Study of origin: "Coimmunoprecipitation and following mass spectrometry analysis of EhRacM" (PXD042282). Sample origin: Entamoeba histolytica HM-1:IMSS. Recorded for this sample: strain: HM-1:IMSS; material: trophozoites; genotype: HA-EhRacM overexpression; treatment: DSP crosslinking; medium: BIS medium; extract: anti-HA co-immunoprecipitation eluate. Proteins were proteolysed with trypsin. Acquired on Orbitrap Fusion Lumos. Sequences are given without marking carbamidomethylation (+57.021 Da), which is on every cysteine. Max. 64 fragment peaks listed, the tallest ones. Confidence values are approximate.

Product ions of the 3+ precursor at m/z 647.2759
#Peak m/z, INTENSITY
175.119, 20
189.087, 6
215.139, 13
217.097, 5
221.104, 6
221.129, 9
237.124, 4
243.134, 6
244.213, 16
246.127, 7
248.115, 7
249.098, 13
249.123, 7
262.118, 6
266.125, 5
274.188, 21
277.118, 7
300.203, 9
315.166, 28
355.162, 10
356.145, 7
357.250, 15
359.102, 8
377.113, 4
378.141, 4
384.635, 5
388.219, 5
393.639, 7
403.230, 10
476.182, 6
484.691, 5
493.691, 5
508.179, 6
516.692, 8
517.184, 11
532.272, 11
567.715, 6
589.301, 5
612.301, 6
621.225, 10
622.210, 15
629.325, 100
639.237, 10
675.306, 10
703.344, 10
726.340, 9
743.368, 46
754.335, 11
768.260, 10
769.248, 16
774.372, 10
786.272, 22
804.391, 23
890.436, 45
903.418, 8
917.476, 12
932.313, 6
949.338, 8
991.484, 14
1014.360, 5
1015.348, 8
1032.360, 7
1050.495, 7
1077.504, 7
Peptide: QHEEDM[+15.9949]YTFNPEEVR 99%
Modifications: oxidation on M6
Matched intensity: 64%
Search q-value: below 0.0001
From protein: Sulfotransferase (EHI_092490, C4LV11)
Species: Entamoeba histolytica
Observed mass: 1938.806 Da
Explained peaks: 629.325 [y5], 743.368 [y6], 890.436 [y7], 315.166 [y5^2], 786.272 [b6], 274.188 [y2], 175.119 [y1], 769.248 [b6-17], 622.210 [b5-17], 991.484 [y8], 249.098 [b2-17], 532.272 [y4], 517.184 [b8-17^2], 639.237 [b5], 621.225 [b5-18], 403.230 [y3], 768.260 [b6-18], 221.129 [internal TF-28], 726.340 [y6-17], 949.338 [b7], 516.692 [b8-18^2], 393.639 [b6^2], 356.145 [internal PEE], 248.115 [b2-18], 249.123 [internal TF], 262.118 [internal FN], 612.301 [y5-17], 932.313 [b7-17], 384.635 [b6-18^2], 266.125 [b2], 378.141 [b3-17]